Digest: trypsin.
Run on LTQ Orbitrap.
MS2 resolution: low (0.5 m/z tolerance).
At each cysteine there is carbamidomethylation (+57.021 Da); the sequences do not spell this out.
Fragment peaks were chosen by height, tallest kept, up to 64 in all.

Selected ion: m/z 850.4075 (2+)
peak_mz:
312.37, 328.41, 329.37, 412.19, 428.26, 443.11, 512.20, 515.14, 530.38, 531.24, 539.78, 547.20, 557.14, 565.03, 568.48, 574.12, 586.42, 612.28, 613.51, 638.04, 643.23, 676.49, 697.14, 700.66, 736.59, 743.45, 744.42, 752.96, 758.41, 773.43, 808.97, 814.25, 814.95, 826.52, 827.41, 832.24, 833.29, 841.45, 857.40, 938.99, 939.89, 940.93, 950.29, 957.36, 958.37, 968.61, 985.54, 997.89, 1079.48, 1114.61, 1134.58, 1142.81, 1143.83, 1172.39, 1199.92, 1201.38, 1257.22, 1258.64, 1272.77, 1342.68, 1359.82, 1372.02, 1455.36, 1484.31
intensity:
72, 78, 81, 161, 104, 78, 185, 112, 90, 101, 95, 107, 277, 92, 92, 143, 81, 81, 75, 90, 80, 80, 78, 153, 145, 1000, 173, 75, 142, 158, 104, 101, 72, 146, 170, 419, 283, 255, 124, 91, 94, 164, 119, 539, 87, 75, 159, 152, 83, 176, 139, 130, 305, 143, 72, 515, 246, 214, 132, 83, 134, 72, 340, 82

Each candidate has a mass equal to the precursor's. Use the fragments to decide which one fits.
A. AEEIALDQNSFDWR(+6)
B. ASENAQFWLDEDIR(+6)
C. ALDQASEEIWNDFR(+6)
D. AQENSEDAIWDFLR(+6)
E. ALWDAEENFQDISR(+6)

The peptide is ALDQASEEIWNDFR(+6) (C).

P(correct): 99%
Marked peaks:
- y5, 743.45
- b9, 957.36
- y9, 1201.38
- y4, 557.14
- p-18(2+), 841.45
- y8, 1114.61
- y5 isotope, 744.42
- b8-17, 827.41
- y7, 985.54
- y12(2+), 758.41
- y10, 1272.77
- b4, 428.26
- b9 isotope, 958.37
- b6, 586.42
- b7-18, 697.14
- y3, 443.11
- y2, 328.41
- y7-17, 968.61
- y13(2+), 814.95